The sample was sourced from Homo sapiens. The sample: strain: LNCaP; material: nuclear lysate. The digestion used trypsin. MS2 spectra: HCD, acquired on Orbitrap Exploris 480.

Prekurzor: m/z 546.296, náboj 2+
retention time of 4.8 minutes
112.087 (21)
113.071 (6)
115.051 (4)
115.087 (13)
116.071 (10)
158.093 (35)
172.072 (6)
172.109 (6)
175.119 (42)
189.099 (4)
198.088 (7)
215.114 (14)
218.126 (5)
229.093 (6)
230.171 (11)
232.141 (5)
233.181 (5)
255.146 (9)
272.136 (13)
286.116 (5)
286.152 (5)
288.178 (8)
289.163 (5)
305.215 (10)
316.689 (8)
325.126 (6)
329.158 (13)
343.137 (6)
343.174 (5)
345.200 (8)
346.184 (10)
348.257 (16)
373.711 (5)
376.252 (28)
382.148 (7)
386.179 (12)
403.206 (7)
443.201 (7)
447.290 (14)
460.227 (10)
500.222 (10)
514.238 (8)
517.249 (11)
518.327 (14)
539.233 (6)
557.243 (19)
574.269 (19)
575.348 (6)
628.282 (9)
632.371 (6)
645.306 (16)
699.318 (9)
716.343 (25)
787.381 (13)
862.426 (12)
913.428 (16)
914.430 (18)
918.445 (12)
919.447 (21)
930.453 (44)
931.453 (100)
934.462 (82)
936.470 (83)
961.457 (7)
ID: [TMTpro]-AAAGGGGGGGR, 99%
PTMs: a TMTpro tag on the N-terminus
Formula: C37[13C]7H75N15[15N]2O15
Intensity explained: 43%
Taxon: Homo sapiens
Measured neutral mass: 1090.577 Da
Specificity: one end was not made by the enzyme
Peak assignments: 112.09 Imm-R-NH3, 158.09 y1-NH3, 172.07 GGG internal, 175.12 y1, 215.11 y2-NH3, 229.09 GGGG internal, 232.14 y2, 272.14 y3-NH3, 289.16 y3, 305.22 cleaved tag, 329.16 y4-NH3, 346.18 y4, 348.26 a1, 376.25 b1, 386.18 y5-NH3, 403.21 y5, 443.20 y6-NH3, 447.29 b2, 460.23 y6, 500.22 y7-NH3, 517.25 y7, 518.33 b3, 557.24 y8-NH3, 574.27 y8, 575.35 b4, 628.28 y9-NH3, 632.37 b5, 645.31 y9, 699.32 y10-NH3, 716.34 y10